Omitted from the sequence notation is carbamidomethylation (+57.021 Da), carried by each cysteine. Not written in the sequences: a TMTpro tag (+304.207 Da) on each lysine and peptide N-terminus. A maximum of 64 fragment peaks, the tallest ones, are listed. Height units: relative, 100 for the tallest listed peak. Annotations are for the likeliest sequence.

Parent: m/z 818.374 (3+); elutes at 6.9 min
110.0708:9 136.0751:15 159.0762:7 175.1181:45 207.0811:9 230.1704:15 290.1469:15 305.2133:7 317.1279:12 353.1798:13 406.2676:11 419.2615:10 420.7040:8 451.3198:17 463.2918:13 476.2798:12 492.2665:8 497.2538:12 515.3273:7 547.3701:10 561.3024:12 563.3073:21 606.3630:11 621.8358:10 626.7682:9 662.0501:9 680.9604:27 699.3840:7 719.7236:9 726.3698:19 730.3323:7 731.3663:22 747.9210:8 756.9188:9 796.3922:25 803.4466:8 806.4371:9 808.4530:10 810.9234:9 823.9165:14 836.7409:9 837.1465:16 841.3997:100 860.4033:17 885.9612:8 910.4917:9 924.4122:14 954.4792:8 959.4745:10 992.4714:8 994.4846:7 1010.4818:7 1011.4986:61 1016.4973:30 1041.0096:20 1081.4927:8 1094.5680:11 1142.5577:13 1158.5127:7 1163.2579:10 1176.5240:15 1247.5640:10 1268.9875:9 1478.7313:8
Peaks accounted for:
m/z 841.3997: b5
m/z 1011.4986: b7
m/z 175.1181: y1
m/z 1016.4973: y10-CH4SO
m/z 731.3663: y7-CH4SO
m/z 563.3073: b3
m/z 726.3698: b4
m/z 290.1469: y2
m/z 1176.5240: y11-CH4SO
m/z 136.0751: immonium Y
m/z 924.4122: y8
m/z 1142.5577: b8
m/z 561.3024: y5
m/z 317.1279: int(CGV)
m/z 476.2798: b2
m/z 959.4745: y9-CH4SO
m/z 1247.5640: y12-CH4SO
m/z 419.2615: b1
m/z 954.4792: b6
m/z 994.4846: b7-NH3
m/z 305.2133: tag ion
Interpretation: NGSYDIGMACGVESM(ox)SLADR
Estimated confidence: 99%
Runners-up: none in contention
PTMs: oxidation on M15
Monoisotopic mass: 2452.0993 Da
Intensity explained: 50%
Cleavages seen: 12 of 19
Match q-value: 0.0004
From protein: 3-ketoacyl-CoA thiolase, peroxisomal (ACAA1, P09110)
Residues: 139-158
Residues the ladder does not order: A9-V12, E13-M15, S16-A18

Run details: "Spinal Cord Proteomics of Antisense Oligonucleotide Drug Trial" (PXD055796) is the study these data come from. Sample organism: Homo sapiens. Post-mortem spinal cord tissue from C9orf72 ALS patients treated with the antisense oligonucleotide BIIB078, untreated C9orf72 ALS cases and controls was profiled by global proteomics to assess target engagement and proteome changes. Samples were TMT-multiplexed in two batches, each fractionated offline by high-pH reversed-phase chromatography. The digestion used trypsin. Tandem mass spectra were obtained on Orbitrap Astral by means of HCD fragmentation.